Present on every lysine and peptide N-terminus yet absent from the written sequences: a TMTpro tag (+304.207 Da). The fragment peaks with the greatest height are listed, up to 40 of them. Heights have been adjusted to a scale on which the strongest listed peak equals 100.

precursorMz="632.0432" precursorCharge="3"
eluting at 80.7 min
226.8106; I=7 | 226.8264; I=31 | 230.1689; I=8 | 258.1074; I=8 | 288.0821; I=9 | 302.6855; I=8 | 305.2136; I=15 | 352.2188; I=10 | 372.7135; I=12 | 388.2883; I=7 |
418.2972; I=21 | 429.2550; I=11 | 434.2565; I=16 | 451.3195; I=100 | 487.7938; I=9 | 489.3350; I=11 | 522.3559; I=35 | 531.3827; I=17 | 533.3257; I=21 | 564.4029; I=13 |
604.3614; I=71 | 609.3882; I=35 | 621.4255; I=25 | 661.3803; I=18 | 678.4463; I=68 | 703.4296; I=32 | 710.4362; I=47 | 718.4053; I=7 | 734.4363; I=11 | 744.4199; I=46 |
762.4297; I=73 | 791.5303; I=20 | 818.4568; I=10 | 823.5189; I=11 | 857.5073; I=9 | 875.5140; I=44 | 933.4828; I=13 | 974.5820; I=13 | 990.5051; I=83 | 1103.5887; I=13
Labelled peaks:
* 288.08 = int. DDG
* 305.21 = whole tag
* 434.26 = b1
* 451.32 = y1
* 533.33 = b2
* 564.40 = y2
* 604.36 = b3
* 621.43 = y3
* 678.45 = y4
* 703.43 = b4
* 791.53 = y5
* 818.46 = b5
* 933.48 = b6
* 990.51 = b7
* 1103.59 = b8
Peptide matches:
1. EVAVDDGILGGLK: secure, 99%
Precursor mass error: +0.5 ppm; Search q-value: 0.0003; Residues whose order the peaks leave open: none
Likely interfering peptide: IADGTIVTSDVADAAITSAK/4 at m/z 632.61, with b2 489.34, y2 522.36, y3 609.39, b4 661.38, y4 710.44, b5 762.43, y5 823.52, b6 875.51, b7 974.58

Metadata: Protease used: trypsin. Instrument used: Orbitrap Fusion Lumos.